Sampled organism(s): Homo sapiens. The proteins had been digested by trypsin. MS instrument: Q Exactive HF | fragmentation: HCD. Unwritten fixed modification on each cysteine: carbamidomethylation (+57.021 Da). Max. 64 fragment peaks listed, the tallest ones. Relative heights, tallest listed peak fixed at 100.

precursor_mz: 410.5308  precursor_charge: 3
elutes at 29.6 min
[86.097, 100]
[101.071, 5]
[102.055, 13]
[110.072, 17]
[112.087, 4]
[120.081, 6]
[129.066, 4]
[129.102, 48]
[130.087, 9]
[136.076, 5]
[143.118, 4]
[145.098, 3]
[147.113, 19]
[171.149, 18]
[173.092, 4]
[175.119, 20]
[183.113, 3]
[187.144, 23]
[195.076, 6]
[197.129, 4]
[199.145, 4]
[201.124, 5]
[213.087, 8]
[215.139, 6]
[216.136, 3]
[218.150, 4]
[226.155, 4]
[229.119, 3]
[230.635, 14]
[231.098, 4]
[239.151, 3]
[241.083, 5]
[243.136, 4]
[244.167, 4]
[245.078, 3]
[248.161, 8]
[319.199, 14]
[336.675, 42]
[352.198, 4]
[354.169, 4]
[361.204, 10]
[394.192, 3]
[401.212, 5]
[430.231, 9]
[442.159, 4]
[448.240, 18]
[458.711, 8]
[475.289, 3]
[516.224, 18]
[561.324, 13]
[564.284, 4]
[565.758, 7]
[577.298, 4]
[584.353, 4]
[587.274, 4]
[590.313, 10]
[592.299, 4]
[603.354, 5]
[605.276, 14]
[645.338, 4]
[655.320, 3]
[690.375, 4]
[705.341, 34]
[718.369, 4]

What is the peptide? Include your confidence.
VVDEDPDERR
P(correct): 99%
Other possibilities: -

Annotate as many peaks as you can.
- 102.055: imm. E
- 112.087: imm. R-NH3
- 171.149: a2
- 175.119: y1
- 199.145: b2
- 230.635: y3++
- 336.675: y5++
- 394.192: y6++
- 458.711: y7++
- 516.224: y8++
- 565.758: y9++
- 655.320: y5-NH3

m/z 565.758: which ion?
m/z 565.758: y9++, the last 9 residues (VDEDPDERR), charge 2+.

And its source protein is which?
Cyclic AMP-responsive element-binding protein 5 (CREB5, Q02930), residues 369 to 378.